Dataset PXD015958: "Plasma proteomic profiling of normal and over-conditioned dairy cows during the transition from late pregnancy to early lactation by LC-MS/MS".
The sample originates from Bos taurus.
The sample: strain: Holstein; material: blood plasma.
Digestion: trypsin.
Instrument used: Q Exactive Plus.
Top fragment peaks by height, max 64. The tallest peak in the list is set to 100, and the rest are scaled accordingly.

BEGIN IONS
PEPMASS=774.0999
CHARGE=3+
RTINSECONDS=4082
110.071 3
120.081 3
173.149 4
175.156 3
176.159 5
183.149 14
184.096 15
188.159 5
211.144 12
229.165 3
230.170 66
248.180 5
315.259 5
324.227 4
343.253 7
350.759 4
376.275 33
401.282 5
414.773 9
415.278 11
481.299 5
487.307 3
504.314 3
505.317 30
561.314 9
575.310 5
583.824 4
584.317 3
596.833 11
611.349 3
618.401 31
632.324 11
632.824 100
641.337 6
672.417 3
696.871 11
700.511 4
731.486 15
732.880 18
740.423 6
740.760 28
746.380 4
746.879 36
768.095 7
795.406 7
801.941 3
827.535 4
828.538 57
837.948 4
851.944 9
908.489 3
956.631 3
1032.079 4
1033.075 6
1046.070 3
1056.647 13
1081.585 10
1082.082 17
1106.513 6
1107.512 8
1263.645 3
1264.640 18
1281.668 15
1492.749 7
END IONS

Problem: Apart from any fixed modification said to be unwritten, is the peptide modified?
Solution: The answer is yes: a TMT 6/10/11-plex tag on the N-terminus, a TMT 6/10/11-plex tag on K2, carbamidomethylation on C4, carbamidomethylation on C5, succinylation on K7 and a TMT 6/10/11-plex tag on K12.

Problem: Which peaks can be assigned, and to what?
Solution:
376.275	y1
505.317	y2
618.401	y3
731.486	y4
828.538	y5
414.773	y5 2+
1056.647	y6
343.253	b1
700.511	b2
350.759	b2 2+
415.278	b3 2+
575.310	b5 2+
1264.640	b6
632.824	b6 2+
1492.749	b7
746.879	b7 2+
795.406	b8 2+
851.944	b9 2+
908.489	b10 2+
487.307	y2-H2O
315.259	a1
768.095	p-H2O 3+
183.149	int(PL-CO)
211.144	int(PL)
324.227	int(PLL)
230.170	tag ion

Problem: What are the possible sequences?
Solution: [+229.1629]-LK[+229.1629]EC[+57.0215]C[+57.0215]DK[+100.0160]PLLEK[+229.1629]
How sure: 90%
Runners-up: -